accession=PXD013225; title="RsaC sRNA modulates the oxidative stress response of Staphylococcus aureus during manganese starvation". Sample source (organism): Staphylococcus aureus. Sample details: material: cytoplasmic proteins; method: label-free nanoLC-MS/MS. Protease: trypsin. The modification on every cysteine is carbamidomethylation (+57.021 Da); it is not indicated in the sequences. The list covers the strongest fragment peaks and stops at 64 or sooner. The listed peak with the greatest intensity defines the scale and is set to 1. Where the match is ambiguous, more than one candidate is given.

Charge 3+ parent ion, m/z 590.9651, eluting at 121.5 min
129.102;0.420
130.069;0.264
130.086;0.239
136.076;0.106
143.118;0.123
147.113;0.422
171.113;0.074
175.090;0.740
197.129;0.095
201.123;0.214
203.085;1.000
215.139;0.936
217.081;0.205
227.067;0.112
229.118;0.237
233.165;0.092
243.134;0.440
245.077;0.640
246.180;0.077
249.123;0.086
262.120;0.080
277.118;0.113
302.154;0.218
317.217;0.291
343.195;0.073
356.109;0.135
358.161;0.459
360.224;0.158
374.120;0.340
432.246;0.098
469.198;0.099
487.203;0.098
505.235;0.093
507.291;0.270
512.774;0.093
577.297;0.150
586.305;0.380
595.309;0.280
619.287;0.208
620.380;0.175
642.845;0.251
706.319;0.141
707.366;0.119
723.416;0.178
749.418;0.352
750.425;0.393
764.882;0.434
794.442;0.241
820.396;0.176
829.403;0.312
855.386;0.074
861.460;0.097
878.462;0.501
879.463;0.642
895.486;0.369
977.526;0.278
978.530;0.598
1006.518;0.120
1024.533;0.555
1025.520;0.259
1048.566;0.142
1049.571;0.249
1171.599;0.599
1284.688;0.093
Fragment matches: 129.102: y1-H2O, 130.086: y1-NH3, 136.076: Y immonium, 143.118: GI-CO internal, 147.113: y1, 171.113: GI internal, 215.139: a2, 217.081: ED-CO internal, 227.067: ED-H2O internal, 243.134: b2, 245.077: ED internal, 249.123: FE-CO internal, 277.118: FE internal, 317.217: y3, 356.109: EDE-H2O internal, 358.161: b3, 374.120: EDE internal, 432.246: y4, 469.198: b4-H2O, 487.203: b4, 512.774: y9 2+, 577.297: y5-H2O, 586.305: y10 2+, 595.309: y5, 642.845: y11 2+, 707.366: y12 2+, 764.882: y13 2+, 794.442: y7, 820.396: y14-H2O 2+, 829.403: y14 2+, 878.462: y8-NH3, 895.486: y8, 1006.518: y9-H2O, 1024.533: y9, 1171.599: y10, 1284.688: y11
Interpretation: IEDELFETAKYDGIK (prob. 0.99)
Mods: none
Molecular formula: C80H123N17O28
Calculated mass: 1769.8723 Da
Precursor mass error: +0.6 ppm
Matched intensity: 58%
Protein match: Enolase (eno, O69174)
Residues: 413-427
Protein's organism: Staphylococcus aureus
Order not shown by the fragments: A9-K10, G13-I14